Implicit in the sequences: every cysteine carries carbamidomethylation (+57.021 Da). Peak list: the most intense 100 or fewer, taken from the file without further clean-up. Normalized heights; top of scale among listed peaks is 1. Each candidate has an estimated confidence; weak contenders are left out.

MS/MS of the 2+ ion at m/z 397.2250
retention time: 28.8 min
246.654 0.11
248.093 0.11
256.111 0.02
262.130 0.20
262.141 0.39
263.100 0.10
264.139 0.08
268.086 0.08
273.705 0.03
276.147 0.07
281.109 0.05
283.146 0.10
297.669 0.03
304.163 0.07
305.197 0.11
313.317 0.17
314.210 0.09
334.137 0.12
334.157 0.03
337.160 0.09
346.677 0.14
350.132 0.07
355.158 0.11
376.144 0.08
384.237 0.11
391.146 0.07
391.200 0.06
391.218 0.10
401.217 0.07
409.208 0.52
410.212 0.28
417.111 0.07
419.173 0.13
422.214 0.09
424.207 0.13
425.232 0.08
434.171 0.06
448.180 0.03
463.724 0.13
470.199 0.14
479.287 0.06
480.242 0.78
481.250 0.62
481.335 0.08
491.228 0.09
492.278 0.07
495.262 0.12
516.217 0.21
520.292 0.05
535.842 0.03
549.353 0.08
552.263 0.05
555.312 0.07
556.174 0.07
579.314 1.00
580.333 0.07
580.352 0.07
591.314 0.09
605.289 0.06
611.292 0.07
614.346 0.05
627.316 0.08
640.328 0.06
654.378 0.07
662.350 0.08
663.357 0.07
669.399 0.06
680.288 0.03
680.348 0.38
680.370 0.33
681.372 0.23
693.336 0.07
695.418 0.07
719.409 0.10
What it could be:
1) LTVAFDK: 0.99
Modified residues: none | Chemical formula: C37H60N8O11 | Calculated mass: 792.4382 Da | Mass error: -3.4 ppm | Cleavages seen: 5 of 6 | Protein: DNA 3'-5' helicase (uvrD, A0A0H3C7U0) | Observed mass: 792.435 Da
Fragment annotation: {"262.141": "y2", "314.210": "b3", "391.200": "y3-H2O", "409.208": "y3", "410.212": "y3 isotope", "480.242": "y4", "579.314": "y5", "662.350": "y6-H2O", "680.370": "y6", "681.372": "y6 isotope"}

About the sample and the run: Species: Caulobacter vibrioides NA1000. Recorded for this sample: strain: NA1000; material: whole cells. The digesting enzyme was trypsin. Note that the instrument was timsTOF Pro.